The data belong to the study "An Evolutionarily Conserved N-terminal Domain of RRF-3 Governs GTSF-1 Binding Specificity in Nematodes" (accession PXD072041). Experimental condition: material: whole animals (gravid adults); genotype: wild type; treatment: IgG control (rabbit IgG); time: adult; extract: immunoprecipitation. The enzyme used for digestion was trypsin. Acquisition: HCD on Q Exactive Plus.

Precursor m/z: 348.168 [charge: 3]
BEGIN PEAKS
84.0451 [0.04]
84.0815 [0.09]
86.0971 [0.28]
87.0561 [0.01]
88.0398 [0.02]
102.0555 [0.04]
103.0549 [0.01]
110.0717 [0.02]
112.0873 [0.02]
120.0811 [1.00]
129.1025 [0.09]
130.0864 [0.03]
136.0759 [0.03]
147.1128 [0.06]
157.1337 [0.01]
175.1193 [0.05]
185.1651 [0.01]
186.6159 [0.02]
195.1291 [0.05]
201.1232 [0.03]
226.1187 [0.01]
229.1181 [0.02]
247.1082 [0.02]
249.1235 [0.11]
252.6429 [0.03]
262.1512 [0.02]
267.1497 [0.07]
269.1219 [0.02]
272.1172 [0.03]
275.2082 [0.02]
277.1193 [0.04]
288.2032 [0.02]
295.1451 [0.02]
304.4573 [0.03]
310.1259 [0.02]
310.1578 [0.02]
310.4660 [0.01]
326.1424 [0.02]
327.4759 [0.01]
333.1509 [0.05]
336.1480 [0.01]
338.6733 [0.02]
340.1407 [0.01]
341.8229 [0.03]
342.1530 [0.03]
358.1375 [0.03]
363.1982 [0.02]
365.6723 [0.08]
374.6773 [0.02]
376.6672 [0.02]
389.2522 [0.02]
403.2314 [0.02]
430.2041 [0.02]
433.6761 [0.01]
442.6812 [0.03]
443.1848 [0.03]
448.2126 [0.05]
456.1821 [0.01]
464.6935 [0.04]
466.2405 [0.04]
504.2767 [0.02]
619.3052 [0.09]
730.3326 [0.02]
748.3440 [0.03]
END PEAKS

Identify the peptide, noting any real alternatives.
FFEN(+0.98)DNKK 99%

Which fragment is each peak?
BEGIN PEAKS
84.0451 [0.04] [imm(E-H2O)]
84.0815 [0.09] [imm(K-NH3)]
86.0971 [0.28] [none]
87.0561 [0.01] [imm(N)]
88.0398 [0.02] [imm(D)]
102.0555 [0.04] [imm(E)]
103.0549 [0.01] [none]
110.0717 [0.02] [none]
112.0873 [0.02] [none]
120.0811 [1.00] [imm(F)]
129.1025 [0.09] [y_1-H2O]
130.0864 [0.03] [y_1-NH3]
136.0759 [0.03] [none]
147.1128 [0.06] [y_1]
157.1337 [0.01] [none]
175.1193 [0.05] [none]
185.1651 [0.01] [none]
186.6159 [0.02] [y_3-NH3++]
195.1291 [0.05] [y_3++]
201.1232 [0.03] [none]
226.1187 [0.01] [none]
229.1181 [0.02] [none]
247.1082 [0.02] [none]
249.1235 [0.11] [internal-FE-CO]
252.6429 [0.03] [y_4++]
262.1512 [0.02] [none]
267.1497 [0.07] [a_2]
269.1219 [0.02] [none]
272.1172 [0.03] [none]
275.2082 [0.02] [y_2]
277.1193 [0.04] [internal-FE]
288.2032 [0.02] [none]
295.1451 [0.02] [b_2]
304.4573 [0.03] [none]
310.1259 [0.02] [none]
310.1578 [0.02] [y_5++]
310.4660 [0.01] [none]
326.1424 [0.02] [none]
327.4759 [0.01] [none]
333.1509 [0.05] [none]
336.1480 [0.01] [none]
338.6733 [0.02] [none]
340.1407 [0.01] [none]
341.8229 [0.03] [none]
342.1530 [0.03] [none]
358.1375 [0.03] [none]
363.1982 [0.02] [none]
365.6723 [0.08] [y_6-H2O++]
374.6773 [0.02] [y_6++]
376.6672 [0.02] [none]
389.2522 [0.02] [y_3]
403.2314 [0.02] [none]
430.2041 [0.02] [none]
433.6761 [0.01] [none]
442.6812 [0.03] [none]
443.1848 [0.03] [none]
448.2126 [0.05] [y_7++]
456.1821 [0.01] [none]
464.6935 [0.04] [none]
466.2405 [0.04] [none]
504.2767 [0.02] [y_4]
619.3052 [0.09] [y_5]
730.3326 [0.02] [y_6-H2O]
748.3440 [0.03] [y_6]
END PEAKS

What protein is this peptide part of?
Vitellogenin domain-containing protein (WBGene00100067, A0A2A6B338, Pristionchus pacificus), residues 1038 to 1045.

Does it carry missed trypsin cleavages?
1 left uncut: after K7.